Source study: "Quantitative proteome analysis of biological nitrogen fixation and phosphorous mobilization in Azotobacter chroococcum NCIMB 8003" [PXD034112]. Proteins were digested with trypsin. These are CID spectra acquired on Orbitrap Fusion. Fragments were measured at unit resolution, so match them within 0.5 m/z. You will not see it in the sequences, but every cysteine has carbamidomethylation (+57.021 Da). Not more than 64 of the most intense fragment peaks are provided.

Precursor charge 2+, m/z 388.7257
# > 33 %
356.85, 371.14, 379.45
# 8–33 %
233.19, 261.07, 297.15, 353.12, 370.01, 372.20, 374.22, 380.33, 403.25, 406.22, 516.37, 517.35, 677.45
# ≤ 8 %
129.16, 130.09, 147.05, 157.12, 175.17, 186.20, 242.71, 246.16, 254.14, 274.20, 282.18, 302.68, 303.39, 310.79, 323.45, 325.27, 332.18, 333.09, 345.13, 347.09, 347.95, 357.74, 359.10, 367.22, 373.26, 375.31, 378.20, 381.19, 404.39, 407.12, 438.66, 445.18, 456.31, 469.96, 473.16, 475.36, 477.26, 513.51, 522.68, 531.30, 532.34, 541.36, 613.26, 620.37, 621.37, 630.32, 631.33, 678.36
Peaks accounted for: 130.09 (y1-NH3), 147.05 (y1), 233.19 (a2), 261.07 (y2 or b2), 332.18 (y3), 374.22 (b3), 379.45 (precursor-H2O 2+), 403.25 (y4), 404.39 (y4 iso1), 445.18 (b4), 516.37 (y5 or b5), 613.26 (b6-NH3), 630.32 (b6), 631.33 (b6 iso1)
Likeliest peptide: M[Oxidation]LIAANK (confident, 99%)
Modifications: oxidation on M1; Chemical formula: C33H61N9O10S; Theoretical neutral mass: 775.4262 Da; Error: +13.7 ppm; Bonds covered: 3 of 6; Order taken from the database: M1-I3, A5-N6